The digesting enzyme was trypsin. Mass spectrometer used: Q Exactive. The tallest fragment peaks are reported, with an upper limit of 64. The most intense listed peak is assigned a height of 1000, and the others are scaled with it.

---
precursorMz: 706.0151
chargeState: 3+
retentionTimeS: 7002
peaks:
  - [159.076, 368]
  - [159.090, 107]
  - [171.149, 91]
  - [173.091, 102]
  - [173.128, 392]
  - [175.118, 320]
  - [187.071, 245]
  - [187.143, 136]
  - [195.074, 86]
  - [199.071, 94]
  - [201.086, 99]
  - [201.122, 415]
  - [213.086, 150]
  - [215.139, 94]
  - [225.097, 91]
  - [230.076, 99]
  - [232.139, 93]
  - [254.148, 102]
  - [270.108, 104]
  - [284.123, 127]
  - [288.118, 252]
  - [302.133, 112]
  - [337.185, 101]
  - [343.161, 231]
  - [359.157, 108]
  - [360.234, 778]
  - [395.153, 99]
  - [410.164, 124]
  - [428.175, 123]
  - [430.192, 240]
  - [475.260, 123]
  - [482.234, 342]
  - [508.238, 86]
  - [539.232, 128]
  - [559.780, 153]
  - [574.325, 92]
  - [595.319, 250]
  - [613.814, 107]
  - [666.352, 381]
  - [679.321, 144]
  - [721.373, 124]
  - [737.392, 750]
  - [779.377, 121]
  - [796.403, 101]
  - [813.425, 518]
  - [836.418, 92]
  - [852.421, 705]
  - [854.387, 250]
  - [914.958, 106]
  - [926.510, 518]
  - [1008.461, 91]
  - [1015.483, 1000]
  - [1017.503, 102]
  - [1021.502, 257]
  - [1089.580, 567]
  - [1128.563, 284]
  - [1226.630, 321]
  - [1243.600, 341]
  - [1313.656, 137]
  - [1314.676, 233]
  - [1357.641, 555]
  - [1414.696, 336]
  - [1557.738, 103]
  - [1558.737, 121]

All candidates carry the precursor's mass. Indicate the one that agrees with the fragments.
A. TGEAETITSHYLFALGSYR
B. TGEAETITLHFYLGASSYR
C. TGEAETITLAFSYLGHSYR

Candidate A. How many b and y ions match? 15 for A, 7 for B and 7 for C.

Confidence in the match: 0.99
Assignments: y9+ 1089.580; y7+ 813.425; y8+ 926.510; y6+ 666.352; b2+ 159.076; y4+ 482.234; y12+ 1414.696; y10+ 1226.630; y1+ 175.118; b3+ 288.118; y5+ 595.319; y11+ 1313.656; AET-H2O internal 284.123; AET internal 302.133; b4+ 359.157; y10++ 613.814; y16++ 914.958; b3-H2O+ 270.108; y7-NH3+ 796.403